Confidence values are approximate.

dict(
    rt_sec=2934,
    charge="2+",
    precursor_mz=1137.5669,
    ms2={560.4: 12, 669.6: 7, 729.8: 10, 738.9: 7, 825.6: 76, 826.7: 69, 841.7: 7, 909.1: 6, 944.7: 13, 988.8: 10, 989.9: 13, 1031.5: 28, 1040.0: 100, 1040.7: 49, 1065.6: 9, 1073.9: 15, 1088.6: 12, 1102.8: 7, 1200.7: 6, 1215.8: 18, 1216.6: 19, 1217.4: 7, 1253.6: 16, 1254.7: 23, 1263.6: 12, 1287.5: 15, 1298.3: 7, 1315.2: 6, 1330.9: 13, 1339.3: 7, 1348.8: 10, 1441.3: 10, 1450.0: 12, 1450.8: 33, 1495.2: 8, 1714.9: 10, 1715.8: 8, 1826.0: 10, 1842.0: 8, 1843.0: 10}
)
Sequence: VPHVQGYYDLNYPPASLGAGR (prob. 90%)
Modified residues: none; Theoretical neutral mass: 2273.1229 Da; Intensity explained: 41%; Observed mass: 2273.119 Da; Order not fixed by the main ion series: V1-P2, H3-V4, Q5-Y8, P13-A15, S16-R21
Interpreted peaks: [(560.4, "y6"), (825.6, "y9"), (944.7, "b8"), (988.8, "y10"), (1040.0, "y19^2+"), (1102.8, "y11"), (1215.8, "y12"), (1330.9, "y13"), (1450.0, "b12"), (1714.9, "b15"), (1715.8, "b15 iso1"), (1842.0, "y17"), (1843.0, "y17 iso1")]

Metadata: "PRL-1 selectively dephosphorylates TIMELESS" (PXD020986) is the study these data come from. Species of origin: Drosophila melanogaster. Conditions of this sample: strain: S2; material: cells, immunoprecipitated gel band. Digested with trypsin. For these measurements the instrument was LTQ Orbitrap Elite and fragmentation was done by CID. Fragment m/z values are accurate only to about 0.5.